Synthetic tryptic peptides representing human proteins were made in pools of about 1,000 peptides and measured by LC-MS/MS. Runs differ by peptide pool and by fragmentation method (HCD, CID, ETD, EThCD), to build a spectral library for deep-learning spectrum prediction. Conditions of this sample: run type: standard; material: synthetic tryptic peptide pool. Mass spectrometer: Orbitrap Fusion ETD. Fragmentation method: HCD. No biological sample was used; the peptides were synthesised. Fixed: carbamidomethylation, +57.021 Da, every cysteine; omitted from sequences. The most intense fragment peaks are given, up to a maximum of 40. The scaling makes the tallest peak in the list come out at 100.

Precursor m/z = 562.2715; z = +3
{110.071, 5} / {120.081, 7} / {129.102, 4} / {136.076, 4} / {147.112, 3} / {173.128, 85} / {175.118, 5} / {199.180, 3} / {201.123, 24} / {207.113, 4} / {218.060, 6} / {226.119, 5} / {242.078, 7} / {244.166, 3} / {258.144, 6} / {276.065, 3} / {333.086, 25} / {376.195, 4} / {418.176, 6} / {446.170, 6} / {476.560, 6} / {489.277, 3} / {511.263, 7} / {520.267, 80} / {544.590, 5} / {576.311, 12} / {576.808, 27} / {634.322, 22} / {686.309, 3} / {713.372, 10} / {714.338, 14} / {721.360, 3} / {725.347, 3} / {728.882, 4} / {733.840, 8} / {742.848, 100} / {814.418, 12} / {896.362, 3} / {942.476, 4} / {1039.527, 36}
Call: SLGCDLPQTHSLSNR
ID confidence: probable
Chemical formula: C68H113N23O25S | Explained intensity: 90% | Backbone bonds with an ion: 12 of 14 | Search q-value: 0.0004 | Neutral mass: 1683.793 Da | Order not fixed by the main ion series: S1-L2, S13-N14
Annotated peaks: H immonium = 110.07 | a2 = 173.13 | y1 = 175.12 | b2 = 201.12 | GC internal = 218.06 | PQ internal = 226.12 | b3 = 258.14 | CD internal = 276.07 | GCD internal = 333.09 | y3 = 376.20 | b4 = 418.18 | LGCD internal = 446.17 | y12^3 = 476.56 | y4 = 489.28 | y9-18^2 = 511.26 | y9^2 = 520.27 | y5 = 576.31 | y10^2 = 576.81 | y11^2 = 634.32 | y6 = 713.37 | y12^2 = 714.34 | y13-18^2 = 733.84 | y13^2 = 742.85 | y7 = 814.42 | y8 = 942.48 | y9 = 1039.53